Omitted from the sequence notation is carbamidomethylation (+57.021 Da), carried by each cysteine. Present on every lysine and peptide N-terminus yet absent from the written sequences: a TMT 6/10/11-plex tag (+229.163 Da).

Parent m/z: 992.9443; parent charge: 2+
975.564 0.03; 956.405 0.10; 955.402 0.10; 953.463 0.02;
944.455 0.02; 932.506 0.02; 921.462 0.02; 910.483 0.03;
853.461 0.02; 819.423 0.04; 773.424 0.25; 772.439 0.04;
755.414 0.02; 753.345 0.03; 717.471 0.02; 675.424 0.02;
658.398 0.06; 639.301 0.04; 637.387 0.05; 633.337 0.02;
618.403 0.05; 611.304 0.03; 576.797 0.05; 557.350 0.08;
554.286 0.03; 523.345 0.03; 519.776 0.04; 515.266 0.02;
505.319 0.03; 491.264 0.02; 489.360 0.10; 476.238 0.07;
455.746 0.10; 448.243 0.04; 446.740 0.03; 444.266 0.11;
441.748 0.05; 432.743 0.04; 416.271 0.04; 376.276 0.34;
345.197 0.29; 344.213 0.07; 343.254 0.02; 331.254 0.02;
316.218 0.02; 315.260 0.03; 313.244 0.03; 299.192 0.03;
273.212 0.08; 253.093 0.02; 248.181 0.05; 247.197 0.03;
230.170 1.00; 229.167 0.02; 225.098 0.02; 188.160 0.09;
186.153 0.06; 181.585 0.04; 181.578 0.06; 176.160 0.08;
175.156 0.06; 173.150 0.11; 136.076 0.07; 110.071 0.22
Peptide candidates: {"DMYNSDIMS[+79.9663]NEK": "99%"}
Mods: phosphorylation on S9
Formula: C74[13C]8H132N17[15N]2O31PS2
Calculated mass: 1983.8725 Da
Precursor error: +0.8 ppm
Matched intensity: 46%
Bonds covered: 7 of 11
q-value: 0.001
Precursor neutral mass: 1983.874 Da
Residues the ladder does not order: S5-D6, I7-N10
Fragment annotation:
975.564 0.03 ?; 956.405 0.10 b6 isotope; 955.402 0.10 b6; 953.463 0.02 ?;
944.455 0.02 ?; 932.506 0.02 y6-H3PO4; 921.462 0.02 ?; 910.483 0.03 ?;
853.461 0.02 ?; 819.423 0.04 y5-H3PO4; 773.424 0.25 ?; 772.439 0.04 ?;
755.414 0.02 ?; 753.345 0.03 b4; 717.471 0.02 ?; 675.424 0.02 ?;
658.398 0.06 ?; 639.301 0.04 b3; 637.387 0.05 ?; 633.337 0.02 ?;
618.403 0.05 ?; 611.304 0.03 a3; 576.797 0.05 ?; 557.350 0.08 ?;
554.286 0.03 ?; 523.345 0.03 ?; 519.776 0.04 ?; 515.266 0.02 ?;
505.319 0.03 y2; 491.264 0.02 ?; 489.360 0.10 ?; 476.238 0.07 b2;
455.746 0.10 ?; 448.243 0.04 a2; 446.740 0.03 ?; 444.266 0.11 ?;
441.748 0.05 ?; 432.743 0.04 ?; 416.271 0.04 ?; 376.276 0.34 y1;
345.197 0.29 b1; 344.213 0.07 ?; 343.254 0.02 ?; 331.254 0.02 ?;
316.218 0.02 ?; 315.260 0.03 ?; 313.244 0.03 ?; 299.192 0.03 ?;
273.212 0.08 ?; 253.093 0.02 ?; 248.181 0.05 ?; 247.197 0.03 ?;
230.170 1.00 tag ion; 229.167 0.02 ?; 225.098 0.02 ?; 188.160 0.09 ?;
186.153 0.06 ?; 181.585 0.04 ?; 181.578 0.06 ?; 176.160 0.08 ?;
175.156 0.06 ?; 173.150 0.11 ?; 136.076 0.07 imm(Y); 110.071 0.22 ?

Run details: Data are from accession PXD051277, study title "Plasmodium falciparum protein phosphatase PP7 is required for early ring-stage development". The sample was obtained from Plasmodium falciparum 3D7. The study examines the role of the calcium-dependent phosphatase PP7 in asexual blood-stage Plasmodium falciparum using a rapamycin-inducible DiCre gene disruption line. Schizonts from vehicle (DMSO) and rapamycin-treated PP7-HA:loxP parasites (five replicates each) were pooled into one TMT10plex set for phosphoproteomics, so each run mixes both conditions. Conditions of this sample: strain: 3D7 DiCre PP7-HA:loxP; material: schizonts (saponin-lysed parasite pellet); medium: RPMI 1640 with Albumax II in human erythrocytes; extract: SMOAC phosphopeptide enrichment, basic reversed-phase fractionation; tmt channels: vehicle (DMSO) vs rapamycin-induced PP7 disruption, 5 each; fraction: fraction 4. The digesting enzyme was trypsin. The instrument in this experiment was Orbitrap Eclipse; ions were fragmented by HCD.